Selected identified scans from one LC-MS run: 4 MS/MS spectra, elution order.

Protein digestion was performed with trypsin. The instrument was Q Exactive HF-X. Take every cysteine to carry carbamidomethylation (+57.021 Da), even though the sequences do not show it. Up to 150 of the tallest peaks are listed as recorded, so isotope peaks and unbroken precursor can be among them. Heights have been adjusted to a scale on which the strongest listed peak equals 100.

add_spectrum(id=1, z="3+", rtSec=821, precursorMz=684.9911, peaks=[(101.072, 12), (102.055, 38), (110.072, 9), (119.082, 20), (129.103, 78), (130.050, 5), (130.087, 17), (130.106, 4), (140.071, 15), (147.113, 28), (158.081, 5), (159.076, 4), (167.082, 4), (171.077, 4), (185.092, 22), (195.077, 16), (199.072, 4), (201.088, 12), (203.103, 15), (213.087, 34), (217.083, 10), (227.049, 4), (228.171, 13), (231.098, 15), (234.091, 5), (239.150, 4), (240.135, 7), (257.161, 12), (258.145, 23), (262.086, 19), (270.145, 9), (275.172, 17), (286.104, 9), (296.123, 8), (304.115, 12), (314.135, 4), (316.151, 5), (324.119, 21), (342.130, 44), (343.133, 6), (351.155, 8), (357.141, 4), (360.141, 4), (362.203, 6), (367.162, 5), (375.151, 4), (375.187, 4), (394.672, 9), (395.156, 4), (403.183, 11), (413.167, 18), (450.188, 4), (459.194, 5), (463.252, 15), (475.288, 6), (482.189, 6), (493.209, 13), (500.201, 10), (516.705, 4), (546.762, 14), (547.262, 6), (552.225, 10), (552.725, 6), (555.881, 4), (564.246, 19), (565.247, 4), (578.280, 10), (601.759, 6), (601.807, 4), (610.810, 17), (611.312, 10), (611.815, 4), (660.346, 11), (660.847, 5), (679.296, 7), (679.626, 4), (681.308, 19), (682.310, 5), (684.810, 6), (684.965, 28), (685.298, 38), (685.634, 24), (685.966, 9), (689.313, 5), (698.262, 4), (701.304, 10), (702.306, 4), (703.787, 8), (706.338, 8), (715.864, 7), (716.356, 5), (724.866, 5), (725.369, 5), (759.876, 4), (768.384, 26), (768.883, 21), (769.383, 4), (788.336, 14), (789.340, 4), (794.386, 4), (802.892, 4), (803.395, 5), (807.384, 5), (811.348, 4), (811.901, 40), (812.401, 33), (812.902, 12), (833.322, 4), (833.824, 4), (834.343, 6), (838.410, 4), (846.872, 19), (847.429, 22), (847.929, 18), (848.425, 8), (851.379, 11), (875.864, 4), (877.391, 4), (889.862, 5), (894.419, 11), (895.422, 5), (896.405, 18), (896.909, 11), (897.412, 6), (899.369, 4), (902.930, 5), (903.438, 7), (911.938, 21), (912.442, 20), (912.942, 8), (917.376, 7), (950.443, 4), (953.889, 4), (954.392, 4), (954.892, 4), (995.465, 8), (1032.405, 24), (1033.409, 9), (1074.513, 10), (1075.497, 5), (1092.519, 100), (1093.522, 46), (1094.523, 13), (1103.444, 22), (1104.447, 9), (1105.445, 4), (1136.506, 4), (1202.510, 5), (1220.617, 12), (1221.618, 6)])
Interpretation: ETEASSEVKPTSTQDTSQK, 99%
Ions assigned: 147.113 y1 | 275.172 y2 | 362.203 y3 | 463.252 y4 | 578.280 y5 | 706.338 y6 | 807.384 y7 | 894.419 y8 | 995.465 y9 | 1092.519 y10 | 546.762 y10++ | 1220.617 y11 | 610.810 y11++ | 660.346 y12++ | 724.866 y13++ | 768.384 y14++ | 811.901 y15++ | 911.938 y17++ | 231.098 b2 | 360.141 b3 | 129.103 y1-H2O | 130.087 y1-NH3 | 257.161 y2-H2O | 258.145 y2-NH3 | 689.313 y6-NH3 | 877.391 y8-NH3 | 1074.513 y10-H2O | 1075.497 y10-NH3 | 601.807 y11-H2O++ | 715.864 y13-H2O++ | 716.356 y13-NH3++ | 759.876 y14-NH3++ | 802.892 y15-H2O++ | 838.410 y16-H2O++ | 902.930 y17-H2O++ | 213.087 b2-H2O | 342.130 b3-H2O | 413.167 b4-H2O | 500.201 b5-H2O | 102.055 a1 | 203.103 a2 | 159.076 AS internal | 199.072 SE-H2O internal | 201.088 EA internal | 217.083 SE internal | 228.171 VK internal | 286.104 SSE-H2O internal | 304.115 SSE internal | 316.151 SEV internal | 375.151 EASS internal | 403.183 SSEV internal | 101.072 imm Q | 130.106 y1-H2O isotope | 343.133 b3-H2O isotope | 547.262 y10++ isotope | 611.312 y11++ isotope | 611.815 y11++ 2nd isotope | 660.847 y12++ isotope | 725.369 y13++ isotope | 768.883 y14++ isotope | 769.383 y14++ 2nd isotope | 803.395 y15-H2O++ isotope | 812.401 y15++ isotope | 812.902 y15++ 2nd isotope | 895.422 y8 isotope | 903.438 y17-H2O++ isotope | 912.442 y17++ isotope | 912.942 y17++ 2nd isotope | 1093.522 y10 isotope | 1094.523 y10 2nd isotope | 1221.618 y11 isotope

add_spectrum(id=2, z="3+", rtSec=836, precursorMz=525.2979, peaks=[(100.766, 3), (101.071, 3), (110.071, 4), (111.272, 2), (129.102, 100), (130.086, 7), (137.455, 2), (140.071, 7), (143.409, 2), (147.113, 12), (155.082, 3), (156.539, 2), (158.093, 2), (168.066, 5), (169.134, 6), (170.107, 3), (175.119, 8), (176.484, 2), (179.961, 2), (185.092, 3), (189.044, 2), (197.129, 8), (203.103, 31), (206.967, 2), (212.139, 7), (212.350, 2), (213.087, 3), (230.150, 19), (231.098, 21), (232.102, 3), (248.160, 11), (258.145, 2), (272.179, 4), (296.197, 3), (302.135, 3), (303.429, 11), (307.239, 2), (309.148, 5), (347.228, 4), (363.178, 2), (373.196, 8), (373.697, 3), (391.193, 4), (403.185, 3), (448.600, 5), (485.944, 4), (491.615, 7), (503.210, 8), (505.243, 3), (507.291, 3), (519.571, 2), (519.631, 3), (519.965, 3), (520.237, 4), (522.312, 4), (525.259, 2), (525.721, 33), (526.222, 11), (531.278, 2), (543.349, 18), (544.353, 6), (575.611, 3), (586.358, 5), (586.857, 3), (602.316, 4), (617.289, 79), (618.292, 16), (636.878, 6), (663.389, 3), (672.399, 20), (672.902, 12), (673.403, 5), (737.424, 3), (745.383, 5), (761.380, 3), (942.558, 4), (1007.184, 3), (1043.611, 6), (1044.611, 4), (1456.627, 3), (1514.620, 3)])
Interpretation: TEATKTEAAKPVVTK, 99%
Ions assigned: 147.113 y1 | 248.160 y2 | 347.228 y3 | 543.349 y5 | 272.179 y5++ | 942.558 y9 | 1043.611 y10 | 522.312 y10++ | 586.358 y11++ | 636.878 y12++ | 672.399 y13++ | 448.600 y13+++ | 491.615 y14+++ | 231.098 b2 | 302.135 b3 | 403.185 b4 | 531.278 b5 | 761.380 b7 | 129.102 y1-H2O | 130.086 y1-NH3 | 230.150 y2-H2O | 663.389 y13-H2O++ | 213.087 b2-H2O | 203.103 a2 | 519.631 precursor-NH3+++ | 296.197 PVV internal | 232.102 b2 isotope | 519.965 precursor-NH3+++ isotope | 544.353 y5 isotope | 586.857 y11++ isotope | 672.902 y13++ isotope | 673.403 y13++ 2nd isotope | 1044.611 y10 isotope

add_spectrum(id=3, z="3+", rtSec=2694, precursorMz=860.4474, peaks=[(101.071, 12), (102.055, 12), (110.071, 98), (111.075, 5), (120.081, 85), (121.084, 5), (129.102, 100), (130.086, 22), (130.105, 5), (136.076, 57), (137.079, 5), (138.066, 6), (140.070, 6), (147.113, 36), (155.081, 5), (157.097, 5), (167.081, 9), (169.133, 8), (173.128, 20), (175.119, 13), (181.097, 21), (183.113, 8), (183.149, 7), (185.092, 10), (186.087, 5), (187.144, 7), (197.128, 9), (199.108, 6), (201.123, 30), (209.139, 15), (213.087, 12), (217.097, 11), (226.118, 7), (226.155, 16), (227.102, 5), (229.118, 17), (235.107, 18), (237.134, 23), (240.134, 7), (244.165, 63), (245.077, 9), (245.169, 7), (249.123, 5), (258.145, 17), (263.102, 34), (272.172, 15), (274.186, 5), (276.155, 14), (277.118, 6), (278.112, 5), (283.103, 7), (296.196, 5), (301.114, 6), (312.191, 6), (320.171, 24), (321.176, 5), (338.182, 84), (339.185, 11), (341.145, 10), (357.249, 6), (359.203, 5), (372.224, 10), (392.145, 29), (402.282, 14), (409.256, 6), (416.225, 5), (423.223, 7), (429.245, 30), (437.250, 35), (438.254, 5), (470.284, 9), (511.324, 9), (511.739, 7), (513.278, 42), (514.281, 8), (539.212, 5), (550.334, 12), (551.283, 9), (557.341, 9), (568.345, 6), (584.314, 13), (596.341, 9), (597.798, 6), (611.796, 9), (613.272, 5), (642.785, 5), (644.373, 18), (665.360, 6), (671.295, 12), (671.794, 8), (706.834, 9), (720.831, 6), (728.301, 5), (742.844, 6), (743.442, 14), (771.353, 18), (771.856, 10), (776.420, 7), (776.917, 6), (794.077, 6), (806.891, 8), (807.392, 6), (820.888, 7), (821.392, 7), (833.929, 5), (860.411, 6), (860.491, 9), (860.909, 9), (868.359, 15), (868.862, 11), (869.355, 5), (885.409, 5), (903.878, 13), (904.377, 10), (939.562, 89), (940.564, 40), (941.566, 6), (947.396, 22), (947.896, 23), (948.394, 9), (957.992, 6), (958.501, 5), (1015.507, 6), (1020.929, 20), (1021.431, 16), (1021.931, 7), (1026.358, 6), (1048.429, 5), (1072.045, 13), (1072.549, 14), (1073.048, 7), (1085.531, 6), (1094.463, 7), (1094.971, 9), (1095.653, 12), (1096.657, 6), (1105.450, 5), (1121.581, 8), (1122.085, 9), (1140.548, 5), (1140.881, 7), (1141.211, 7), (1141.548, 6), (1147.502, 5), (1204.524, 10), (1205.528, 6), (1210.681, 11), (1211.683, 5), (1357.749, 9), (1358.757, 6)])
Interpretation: SLHVLDTFDGHFDGVPVVSKGPQK, 99%
Ions assigned: 147.113 y1 | 372.224 y3 | 429.245 y4 | 557.341 y5 | 644.373 y6 | 743.442 y7 | 939.562 y9 | 470.284 y9++ | 1095.653 y11 | 1210.681 y12 | 1357.749 y13 | 776.420 y15++ | 833.929 y16++ | 957.992 y18++ | 1015.507 y19++ | 1072.045 y20++ | 1121.581 y21++ | 201.123 b2 | 338.182 b3 | 437.250 b4 | 550.334 b5 | 665.360 b6 | 1085.531 b10 | 611.796 b11++ | 742.844 b13++ | 771.353 b14++ | 820.888 b15++ | 129.102 y1-H2O | 130.086 y1-NH3 | 258.145 y2-NH3 | 183.113 b2-H2O | 320.171 b3-H2O | 173.128 a2 | 409.256 a4 | 155.081 GP internal | 157.097 GV internal | 169.133 VP-CO internal | 197.128 VP internal | 209.139 HV-CO internal | 226.118 PQ internal | 229.118 LD internal | 235.107 FD-CO internal | 237.134 HV internal | 249.123 TF internal | 263.102 FD internal | 296.196 VPV internal | 511.324 PVVSK internal | 568.345 PVVSKG internal | 101.071 imm Q | 110.071 imm H | 120.081 imm F | 111.075 imm H isotope | 121.084 imm F isotope | 130.105 y1-H2O isotope | 321.176 b3-H2O isotope | 339.185 b3 isotope | 438.254 b4 isotope | 771.856 b14++ isotope | 776.917 y15++ isotope | 821.392 b15++ isotope | 940.564 y9 isotope | 941.566 y9 2nd isotope | 958.501 y18++ isotope | 1072.549 y20++ isotope | 1073.048 y20++ 2nd isotope | 1096.657 y11 isotope | 1122.085 y21++ isotope | 1211.683 y12 isotope | 1358.757 y13 isotope

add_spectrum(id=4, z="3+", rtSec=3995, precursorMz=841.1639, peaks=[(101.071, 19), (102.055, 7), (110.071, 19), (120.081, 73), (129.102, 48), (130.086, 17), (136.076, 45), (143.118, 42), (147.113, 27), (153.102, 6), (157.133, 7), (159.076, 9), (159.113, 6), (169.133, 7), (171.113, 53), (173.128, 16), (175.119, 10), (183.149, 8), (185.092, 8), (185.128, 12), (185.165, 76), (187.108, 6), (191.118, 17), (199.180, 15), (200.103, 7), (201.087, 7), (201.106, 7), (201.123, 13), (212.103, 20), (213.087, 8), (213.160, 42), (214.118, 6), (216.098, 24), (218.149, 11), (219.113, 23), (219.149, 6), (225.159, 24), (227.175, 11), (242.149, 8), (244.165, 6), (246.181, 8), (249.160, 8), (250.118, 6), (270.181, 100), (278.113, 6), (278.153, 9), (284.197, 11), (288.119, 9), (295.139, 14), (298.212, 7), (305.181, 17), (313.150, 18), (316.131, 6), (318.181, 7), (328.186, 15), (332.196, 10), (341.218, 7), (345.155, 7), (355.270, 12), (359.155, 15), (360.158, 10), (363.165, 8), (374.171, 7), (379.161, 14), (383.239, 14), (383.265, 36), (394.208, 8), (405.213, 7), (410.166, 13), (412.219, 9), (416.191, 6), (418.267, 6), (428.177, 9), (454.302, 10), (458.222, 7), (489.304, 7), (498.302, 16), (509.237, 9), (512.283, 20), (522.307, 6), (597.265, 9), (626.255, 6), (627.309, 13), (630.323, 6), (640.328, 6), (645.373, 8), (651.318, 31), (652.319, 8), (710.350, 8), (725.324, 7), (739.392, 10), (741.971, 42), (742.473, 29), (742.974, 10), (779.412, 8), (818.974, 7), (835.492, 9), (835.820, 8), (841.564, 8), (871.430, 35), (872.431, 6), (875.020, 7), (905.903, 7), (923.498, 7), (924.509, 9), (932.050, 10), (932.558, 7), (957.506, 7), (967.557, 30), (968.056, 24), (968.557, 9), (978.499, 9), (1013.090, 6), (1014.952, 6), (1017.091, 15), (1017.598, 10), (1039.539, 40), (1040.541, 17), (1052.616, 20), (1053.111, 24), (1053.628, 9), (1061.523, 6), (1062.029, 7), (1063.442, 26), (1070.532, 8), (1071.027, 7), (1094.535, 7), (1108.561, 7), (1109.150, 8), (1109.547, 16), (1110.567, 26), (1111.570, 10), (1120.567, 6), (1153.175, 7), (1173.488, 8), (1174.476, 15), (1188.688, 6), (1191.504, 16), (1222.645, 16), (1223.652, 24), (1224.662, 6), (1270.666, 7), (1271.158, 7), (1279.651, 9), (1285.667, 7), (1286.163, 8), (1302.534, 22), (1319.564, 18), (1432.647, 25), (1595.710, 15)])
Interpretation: RLLDSLPEDTRLILLNAVALSAK, 99%
Ions assigned: 147.113 y1 | 218.149 y2 | 305.181 y3 | 418.267 y4 | 489.304 y5 | 741.971 y14++ | 498.302 b4 | 924.509 b8 | 1039.539 b9 | 875.020 b15++ | 932.050 b16++ | 967.557 b17++ | 1017.091 b18++ | 1052.616 b19++ | 1109.150 b20++ | 129.102 y1-H2O | 130.086 y1-NH3 | 201.123 y2-NH3 | 1279.651 b11-NH3 | 640.328 b11-NH3++ | 835.492 precursor-NH3+++ | 102.055 imm E | 742.473 y14++ isotope | 742.974 y14++ 2nd isotope | 835.820 precursor-NH3+++ isotope | 932.558 b16++ isotope | 968.056 b17++ isotope | 968.557 b17++ 2nd isotope | 1017.598 b18++ isotope | 1040.541 b9 isotope | 1053.111 b19++ isotope